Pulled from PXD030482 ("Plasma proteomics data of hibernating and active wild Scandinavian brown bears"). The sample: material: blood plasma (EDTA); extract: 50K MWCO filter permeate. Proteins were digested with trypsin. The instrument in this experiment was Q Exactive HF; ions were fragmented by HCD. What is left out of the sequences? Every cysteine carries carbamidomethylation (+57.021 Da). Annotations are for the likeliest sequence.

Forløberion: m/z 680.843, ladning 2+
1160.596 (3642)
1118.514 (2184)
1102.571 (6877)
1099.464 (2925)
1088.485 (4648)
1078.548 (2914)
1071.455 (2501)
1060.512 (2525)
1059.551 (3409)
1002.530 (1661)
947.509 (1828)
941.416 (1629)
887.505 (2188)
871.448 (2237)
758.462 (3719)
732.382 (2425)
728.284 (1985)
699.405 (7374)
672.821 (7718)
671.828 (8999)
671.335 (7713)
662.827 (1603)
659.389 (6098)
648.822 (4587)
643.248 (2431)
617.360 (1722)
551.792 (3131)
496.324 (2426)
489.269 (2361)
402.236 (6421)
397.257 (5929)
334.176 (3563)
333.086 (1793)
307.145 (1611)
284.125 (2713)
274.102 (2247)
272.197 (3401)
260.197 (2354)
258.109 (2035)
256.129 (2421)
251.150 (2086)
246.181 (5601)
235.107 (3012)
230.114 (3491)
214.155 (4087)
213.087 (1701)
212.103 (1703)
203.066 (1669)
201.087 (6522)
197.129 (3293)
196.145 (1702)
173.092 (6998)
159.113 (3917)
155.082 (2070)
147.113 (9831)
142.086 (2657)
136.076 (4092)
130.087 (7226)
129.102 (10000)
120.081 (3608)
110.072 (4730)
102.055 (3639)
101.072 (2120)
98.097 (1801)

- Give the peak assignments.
  m/z 147.113: y1
m/z 260.197: y2
m/z 397.257: y3
m/z 496.324: y4
m/z 659.389: y5
m/z 758.462: y6
m/z 887.505: y7
m/z 1002.530: y8
m/z 1059.551: y9
m/z 1160.596: y10
m/z 201.087: b2
m/z 129.102: y1-H2O
m/z 130.087: y1-NH3
m/z 284.125: b3-H2O
m/z 173.092: a2
m/z 274.102: int(TGD)
m/z 102.055: imm(E)
m/z 110.072: imm(H)
m/z 136.076: imm(Y)

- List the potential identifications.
  AETGDEVYVHLK (confidence 99%)

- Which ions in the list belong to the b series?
  b2.